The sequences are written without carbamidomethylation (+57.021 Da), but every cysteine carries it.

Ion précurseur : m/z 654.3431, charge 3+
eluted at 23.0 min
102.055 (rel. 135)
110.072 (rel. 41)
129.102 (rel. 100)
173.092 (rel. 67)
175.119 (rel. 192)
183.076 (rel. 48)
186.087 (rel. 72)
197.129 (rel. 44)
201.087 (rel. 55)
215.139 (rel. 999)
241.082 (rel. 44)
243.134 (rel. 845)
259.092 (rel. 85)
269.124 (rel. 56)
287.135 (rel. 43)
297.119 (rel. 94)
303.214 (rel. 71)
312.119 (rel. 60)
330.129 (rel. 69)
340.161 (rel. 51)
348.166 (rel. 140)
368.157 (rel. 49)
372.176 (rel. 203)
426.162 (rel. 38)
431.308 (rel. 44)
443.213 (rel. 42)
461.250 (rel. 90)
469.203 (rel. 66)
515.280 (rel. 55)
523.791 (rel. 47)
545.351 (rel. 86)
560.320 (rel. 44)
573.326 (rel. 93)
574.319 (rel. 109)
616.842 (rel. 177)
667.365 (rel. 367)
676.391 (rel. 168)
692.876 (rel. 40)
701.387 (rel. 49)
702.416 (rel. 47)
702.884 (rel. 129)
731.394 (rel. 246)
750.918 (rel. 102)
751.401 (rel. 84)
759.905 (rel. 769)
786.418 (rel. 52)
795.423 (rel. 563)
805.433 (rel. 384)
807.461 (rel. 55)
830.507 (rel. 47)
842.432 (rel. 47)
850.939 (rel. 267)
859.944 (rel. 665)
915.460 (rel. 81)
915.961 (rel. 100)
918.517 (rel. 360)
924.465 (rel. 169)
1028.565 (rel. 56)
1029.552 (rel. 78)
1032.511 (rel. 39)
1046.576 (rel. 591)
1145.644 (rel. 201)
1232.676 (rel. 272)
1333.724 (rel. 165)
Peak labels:
y1	175.119
y2	303.214
y3	431.308
y4	545.351
y5	676.391
y6	805.433
y7	918.517
y8	1046.576
y8 2+	523.791
y9	1145.644
y9 2+	573.326
y10	1232.676
y10 2+	616.842
y11	1333.724
y11 2+	667.365
y12 2+	702.884
y13 2+	731.394
y14 2+	759.905
y15 2+	795.423
y16 2+	859.944
y17 2+	924.465
b2	243.134
b3	372.176
b4	443.213
y8-H2O	1028.565
y8-NH3	1029.552
y8-NH3 2+	515.280
y15-H2O 2+	786.418
y16-H2O 2+	850.939
y17-NH3 2+	915.961
a2	215.139
internal-AT	173.092
internal-EA-H2O	183.076
internal-AGG	186.087
internal-EA	201.087
internal-EE-H2O	241.082
internal-EE	259.092
internal-GGAT	287.135
internal-EEA-H2O	312.119
internal-EEA	330.129
E immonium	102.055
Top hit: LEEAGGATSVQIEMNKKR (prob. 0.99)
PTMs: none
Monoisotopic mass: 1960.0048 Da
Bond coverage: 17 of 17
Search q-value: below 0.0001

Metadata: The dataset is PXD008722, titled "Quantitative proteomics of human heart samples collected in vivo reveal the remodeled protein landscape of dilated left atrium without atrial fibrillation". The analysed material came from Homo sapiens. Sample conditions: material: right atrium biopsy; clinical group: mitral valve regurgitation; fraction: 5. The enzyme used for digestion was trypsin. Fragmentation was carried out by HCD, with Q Exactive as the instrument.